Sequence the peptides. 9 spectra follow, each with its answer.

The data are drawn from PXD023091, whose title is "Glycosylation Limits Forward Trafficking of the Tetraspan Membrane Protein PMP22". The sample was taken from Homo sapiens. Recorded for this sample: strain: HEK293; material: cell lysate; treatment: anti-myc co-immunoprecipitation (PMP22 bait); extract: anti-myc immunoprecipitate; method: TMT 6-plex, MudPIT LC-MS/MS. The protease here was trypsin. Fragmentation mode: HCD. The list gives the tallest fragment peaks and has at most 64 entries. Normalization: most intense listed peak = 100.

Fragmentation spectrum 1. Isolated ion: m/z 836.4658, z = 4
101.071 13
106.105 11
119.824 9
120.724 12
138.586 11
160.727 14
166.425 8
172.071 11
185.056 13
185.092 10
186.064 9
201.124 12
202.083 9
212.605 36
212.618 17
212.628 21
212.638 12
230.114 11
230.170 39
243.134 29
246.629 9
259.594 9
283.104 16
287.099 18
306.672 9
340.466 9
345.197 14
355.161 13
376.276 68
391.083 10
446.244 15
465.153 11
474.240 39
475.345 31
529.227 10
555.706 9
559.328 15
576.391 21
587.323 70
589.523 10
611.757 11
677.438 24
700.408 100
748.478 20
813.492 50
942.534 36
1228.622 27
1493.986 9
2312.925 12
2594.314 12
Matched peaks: y1 = 376.276, y2 = 475.345, y3 = 576.391, y4 = 677.438, y5 = 748.478, b1 = 345.197, b2 = 474.240, b3 = 587.323, b4 = 700.408, b5 = 813.492, b6 = 942.534, b9 = 1228.622, a2 = 446.244, a3 = 559.328, internal GN = 172.071, internal TV = 201.124, internal SN = 202.083, internal SAA = 230.114, internal EL = 243.134, internal GND = 287.099, imm. Q = 101.071, cleaved tag = 230.170
Possible identities:
1. [TMT6plex]-DELILEGNDIELVSNSAALIQQATTVK[TMT6plex] (90%)
Modified residues: a TMT 6/10/11-plex tag on the N-terminus and a TMT 6/10/11-plex tag on K27
Chemical formula: C140[13C]8H250N34[15N]2O50
Calculated monoisotopic mass: 3341.8336 Da
Precursor error: +0.2 ppm
Residues whose order the peaks leave open: G7-D9, I10-Q22

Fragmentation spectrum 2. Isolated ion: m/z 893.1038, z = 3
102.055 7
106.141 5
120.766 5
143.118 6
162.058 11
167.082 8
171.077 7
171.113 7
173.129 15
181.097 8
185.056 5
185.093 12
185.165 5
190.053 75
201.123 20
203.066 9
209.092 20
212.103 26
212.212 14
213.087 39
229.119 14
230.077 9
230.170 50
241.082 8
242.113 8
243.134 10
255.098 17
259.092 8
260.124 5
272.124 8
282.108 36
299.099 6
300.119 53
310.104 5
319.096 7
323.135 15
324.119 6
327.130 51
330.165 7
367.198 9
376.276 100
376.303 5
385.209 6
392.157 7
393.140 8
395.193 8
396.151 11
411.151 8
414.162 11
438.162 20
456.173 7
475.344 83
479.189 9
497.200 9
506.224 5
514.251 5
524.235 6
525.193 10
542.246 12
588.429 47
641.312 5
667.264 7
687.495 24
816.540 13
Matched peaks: y1 = 376.276, y2 = 475.344, y3 = 588.429, y4 = 687.495, y5 = 816.540, b1 = 190.053, b2 = 319.096, b2-CH4SO = 255.098, a1 = 162.058, internal STA-H2O = 242.113, internal STA = 260.124, internal PDS-H2O = 282.108, internal PDS = 300.119, internal PND = 327.130, internal SLE = 330.165, internal PNDS = 414.162, internal EPND = 456.173, internal PDSLE = 542.246, internal PDSLEV = 641.312, imm. E = 102.055, cleaved tag = 230.170
Possible identities:
1. [Acetyl]-M[Oxidation]EPNDSTSTAVEEPDSLEVLVK[TMT6plex] (90%)
Modified residues: acetylation on the N-terminus, oxidation on M1 and a TMT 6/10/11-plex tag on K22
Chemical formula: C110[13C]4H186N25[15N]O45S
Calculated monoisotopic mass: 2676.2891 Da
Precursor error: +0.2 ppm
Residues whose order the peaks leave open: P3-L17

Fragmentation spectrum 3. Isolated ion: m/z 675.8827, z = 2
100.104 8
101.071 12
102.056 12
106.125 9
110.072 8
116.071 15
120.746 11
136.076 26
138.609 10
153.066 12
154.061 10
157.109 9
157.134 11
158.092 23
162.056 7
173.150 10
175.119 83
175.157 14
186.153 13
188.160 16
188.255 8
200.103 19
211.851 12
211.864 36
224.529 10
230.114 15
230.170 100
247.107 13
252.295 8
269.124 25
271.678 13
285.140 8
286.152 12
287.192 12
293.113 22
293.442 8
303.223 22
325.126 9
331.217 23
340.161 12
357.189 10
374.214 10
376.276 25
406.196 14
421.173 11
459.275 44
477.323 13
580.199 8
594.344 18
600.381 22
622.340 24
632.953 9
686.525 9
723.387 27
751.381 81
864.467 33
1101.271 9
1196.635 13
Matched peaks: y1 = 175.119, y3 = 374.214, y5 = 600.381, b1 = 331.217, b2 = 459.275, b3 = 622.340, b4 = 751.381, b5 = 864.467, y1-H2O = 157.109, y1-NH3 = 158.092, y2-NH3 = 286.152, y3-NH3 = 357.189, a1 = 303.223, a3 = 594.344, a4 = 723.387, internal YEL = 406.196, internal QYE = 421.173, imm. Q = 101.071, imm. E = 102.056, imm. Y = 136.076, cleaved tag = 230.170
Possible identities:
1. [TMT6plex]-TQYELIAQR (99%)
Modified residues: a TMT 6/10/11-plex tag on the N-terminus
Chemical formula: C57[13C]4H100N15[15N]O18
Calculated monoisotopic mass: 1349.7506 Da
Precursor error: +0.2 ppm
Residues whose order the peaks leave open: A7-Q8

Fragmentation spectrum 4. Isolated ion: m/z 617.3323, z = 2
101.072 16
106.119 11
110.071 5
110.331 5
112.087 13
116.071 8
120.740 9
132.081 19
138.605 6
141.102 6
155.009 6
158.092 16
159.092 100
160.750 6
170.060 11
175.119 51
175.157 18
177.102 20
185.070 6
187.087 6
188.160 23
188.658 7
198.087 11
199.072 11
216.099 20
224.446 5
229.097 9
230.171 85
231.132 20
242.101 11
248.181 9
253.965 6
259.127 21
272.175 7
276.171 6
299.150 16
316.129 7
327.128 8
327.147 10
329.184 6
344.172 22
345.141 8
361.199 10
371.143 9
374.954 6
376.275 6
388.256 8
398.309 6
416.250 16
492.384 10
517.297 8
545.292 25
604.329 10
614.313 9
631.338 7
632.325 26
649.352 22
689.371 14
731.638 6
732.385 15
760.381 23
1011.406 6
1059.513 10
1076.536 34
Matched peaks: y1 = 175.119, y2 = 361.199, y5 = 689.371, b1 = 416.250, b2 = 545.292, b3 = 632.325, b4 = 760.381, y1-NH3 = 158.092, y2-NH3 = 344.172, b3-H2O = 614.313, a1 = 388.256, a2 = 517.297, a3 = 604.329, a4 = 732.385, internal ESQ-H2O = 327.128, internal SQL = 329.184, internal ESQ = 345.141, imm. Q = 101.072, imm. R-NH3 = 112.087, imm. W = 159.092, cleaved tag = 230.171
Possible identities:
1. [TMT6plex]-WESQLWR (98%)
Modified residues: a TMT 6/10/11-plex tag on the N-terminus
Chemical formula: C55[13C]4H85N14[15N]O14
Calculated monoisotopic mass: 1232.6505 Da
Precursor error: -0.4 ppm
Residues whose order the peaks leave open: none

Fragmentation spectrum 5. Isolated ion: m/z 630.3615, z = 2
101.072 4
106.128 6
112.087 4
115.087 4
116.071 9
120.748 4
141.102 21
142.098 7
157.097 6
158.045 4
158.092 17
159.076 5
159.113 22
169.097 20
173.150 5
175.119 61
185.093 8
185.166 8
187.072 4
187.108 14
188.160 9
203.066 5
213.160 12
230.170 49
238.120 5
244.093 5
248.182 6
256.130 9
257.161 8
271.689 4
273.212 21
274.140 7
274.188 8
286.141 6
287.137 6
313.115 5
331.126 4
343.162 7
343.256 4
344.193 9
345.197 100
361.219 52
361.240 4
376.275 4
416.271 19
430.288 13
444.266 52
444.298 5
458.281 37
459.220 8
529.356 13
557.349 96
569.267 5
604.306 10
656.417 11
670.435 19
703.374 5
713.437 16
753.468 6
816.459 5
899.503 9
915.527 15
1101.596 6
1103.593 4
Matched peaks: y1 = 175.119, y2 = 274.188, y3 = 361.219, y6 = 604.306, y7 = 703.374, y8 = 816.459, y9 = 915.527, b1 = 345.197, b2 = 444.266, b3 = 557.349, b4 = 656.417, b5 = 713.437, b7 = 899.503, y1-NH3 = 158.092, y2-NH3 = 257.161, y3-NH3 = 344.193, y4-NH3 = 459.220, a2 = 416.271, a3 = 529.356, internal VG = 157.097, internal AD-CO = 159.076, internal SV-CO = 159.113, internal SV-H2O = 169.097, internal VL-CO = 185.166, internal AD = 187.072, internal SV = 187.108, internal DS = 203.066, internal VL = 213.160, internal GAD = 244.093, internal GADS = 331.126, internal VGAD = 343.162, imm. R-NH3 = 112.087, cleaved tag = 230.170
Possible identities:
1. [TMT6plex]-DVLVGADSVR (99%)
Modified residues: a TMT 6/10/11-plex tag on the N-terminus
Chemical formula: C51[13C]4H95N14[15N]O18
Calculated monoisotopic mass: 1258.7084 Da
Precursor error: +0.0 ppm
Residues whose order the peaks leave open: A6-D7

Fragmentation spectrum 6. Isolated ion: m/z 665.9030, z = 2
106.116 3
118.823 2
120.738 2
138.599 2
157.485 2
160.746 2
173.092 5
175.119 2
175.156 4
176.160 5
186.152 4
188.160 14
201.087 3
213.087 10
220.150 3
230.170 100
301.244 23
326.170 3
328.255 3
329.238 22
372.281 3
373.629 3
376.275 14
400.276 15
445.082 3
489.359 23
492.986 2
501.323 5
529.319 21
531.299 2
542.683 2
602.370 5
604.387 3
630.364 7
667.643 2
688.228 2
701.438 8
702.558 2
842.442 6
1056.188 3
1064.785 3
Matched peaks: y1 = 376.275, y2 = 489.359, y3 = 604.387, y4 = 701.438, b3 = 531.299, b4 = 630.364, b6 = 842.442, a4 = 602.370, cleaved tag = 230.170
Possible identities:
1. [TMT6plex]-EATVPDLK[TMT6plex] (98%)
Modified residues: a TMT 6/10/11-plex tag on the N-terminus and a TMT 6/10/11-plex tag on K8
Chemical formula: C54[13C]8H105N11[15N]2O18
Calculated monoisotopic mass: 1329.7910 Da
Precursor error: +0.4 ppm
Residues whose order the peaks leave open: E1-T3

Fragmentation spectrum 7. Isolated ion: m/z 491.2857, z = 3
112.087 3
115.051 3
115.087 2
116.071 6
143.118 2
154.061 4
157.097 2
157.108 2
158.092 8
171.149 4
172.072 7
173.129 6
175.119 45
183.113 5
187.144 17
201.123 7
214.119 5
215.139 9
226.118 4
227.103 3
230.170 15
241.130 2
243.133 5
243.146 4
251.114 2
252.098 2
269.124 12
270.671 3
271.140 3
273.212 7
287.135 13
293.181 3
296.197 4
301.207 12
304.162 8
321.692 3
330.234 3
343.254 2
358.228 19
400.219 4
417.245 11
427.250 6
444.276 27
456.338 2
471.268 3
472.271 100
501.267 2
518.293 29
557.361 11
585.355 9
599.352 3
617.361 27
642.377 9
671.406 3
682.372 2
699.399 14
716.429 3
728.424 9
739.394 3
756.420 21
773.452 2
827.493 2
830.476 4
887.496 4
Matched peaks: y1 = 175.119, y2 = 304.162, y3 = 417.245, y4 = 518.293, y5 = 617.361, y6 = 716.429, y7 = 773.452, y8 = 830.476, y9 = 887.496, b1 = 301.207, b2 = 358.228, b3 = 472.271, b4 = 585.355, b5 = 642.377, b6 = 699.399, b7 = 756.420, y1-H2O = 157.108, y1-NH3 = 158.092, y2-NH3 = 287.135, y3-NH3 = 400.219, y4-NH3 = 501.267, y5-H2O = 599.352, b6-NH3 = 682.372, b7-NH3 = 739.394, a1 = 273.212, a2 = 330.234, a3 = 444.276, a4 = 557.361, a6 = 671.406, a7 = 728.424, internal GG = 115.051, internal GV = 157.097, internal GN = 172.072, internal VT-CO = 173.129, internal VT-H2O = 183.113, internal TI-CO = 187.144, internal VT = 201.123, internal GGV = 214.119, internal TI = 215.139, internal IE = 243.133, internal GGGV = 271.140, imm. R-NH3 = 112.087, cleaved tag = 230.170
Possible identities:
1. [TMT6plex]-AGNLGGGVVTIER (99%)
Modified residues: a TMT 6/10/11-plex tag on the N-terminus
Chemical formula: C60[13C]4H111N18[15N]O20
Calculated monoisotopic mass: 1470.8357 Da
Precursor error: -0.3 ppm
Residues whose order the peaks leave open: none

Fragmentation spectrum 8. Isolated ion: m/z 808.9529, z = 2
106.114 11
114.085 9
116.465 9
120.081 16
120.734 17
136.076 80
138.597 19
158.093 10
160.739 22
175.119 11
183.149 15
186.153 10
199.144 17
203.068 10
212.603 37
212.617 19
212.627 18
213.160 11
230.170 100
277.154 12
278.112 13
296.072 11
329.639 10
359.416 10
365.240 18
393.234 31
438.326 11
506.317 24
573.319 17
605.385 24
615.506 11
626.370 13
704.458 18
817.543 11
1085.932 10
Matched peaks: y1 = 175.119, b1 = 393.234, b2 = 506.317, b3 = 605.385, b4 = 704.458, b5 = 817.543, y1-NH3 = 158.093, a1 = 365.240, imm. Y = 136.076, cleaved tag = 230.170
Possible identities:
1. [TMT6plex]-YLVVLYYNANR (99%)
Modified residues: a TMT 6/10/11-plex tag on the N-terminus
Chemical formula: C74[13C]4H118N17[15N]O19
Calculated monoisotopic mass: 1615.8925 Da
Precursor error: -0.8 ppm
Residues whose order the peaks leave open: Y6-N10

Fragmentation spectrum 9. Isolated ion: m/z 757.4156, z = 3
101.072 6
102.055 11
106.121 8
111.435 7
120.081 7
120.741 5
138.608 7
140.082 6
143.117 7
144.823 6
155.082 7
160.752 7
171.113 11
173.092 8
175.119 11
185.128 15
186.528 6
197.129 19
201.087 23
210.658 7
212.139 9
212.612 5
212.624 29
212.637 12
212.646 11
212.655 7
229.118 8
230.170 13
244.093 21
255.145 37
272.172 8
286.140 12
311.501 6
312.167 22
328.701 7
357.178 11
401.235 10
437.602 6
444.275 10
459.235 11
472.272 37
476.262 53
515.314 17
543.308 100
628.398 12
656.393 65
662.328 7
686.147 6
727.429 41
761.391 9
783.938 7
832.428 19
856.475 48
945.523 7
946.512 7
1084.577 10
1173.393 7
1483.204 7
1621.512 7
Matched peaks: y1 = 175.119, y2 = 272.172, y4 = 476.262, y6 = 662.328, y7 = 761.391, y8 = 832.428, y9 = 945.523, b2 = 401.235, b3 = 472.272, b4 = 543.308, b5 = 656.393, b6 = 727.429, b7 = 856.475, b9 = 1084.577, y2-NH3 = 255.145, y3-NH3 = 312.167, y4-NH3 = 459.235, a3 = 444.275, a4 = 515.314, a5 = 628.398, internal AV-CO = 143.117, internal GP = 155.082, internal AV = 171.113, internal AE-CO = 173.092, internal AL = 185.128, internal AE = 201.087, internal LD = 229.118, internal DQ = 244.093, internal VAD = 286.140, internal LDQ = 357.178, imm. Q = 101.072, imm. E = 102.055, imm. F = 120.081, cleaved tag = 230.170
Possible identities:
1. [TMT6plex]-GNAALAELDQLLAVADFGPR (99%)
Modified residues: a TMT 6/10/11-plex tag on the N-terminus
Chemical formula: C98[13C]4H165N26[15N]O31
Calculated monoisotopic mass: 2269.2269 Da
Precursor error: -0.9 ppm
Residues whose order the peaks leave open: G1-N2, L8-D9, Q10-L11, A15-D16, F17-G18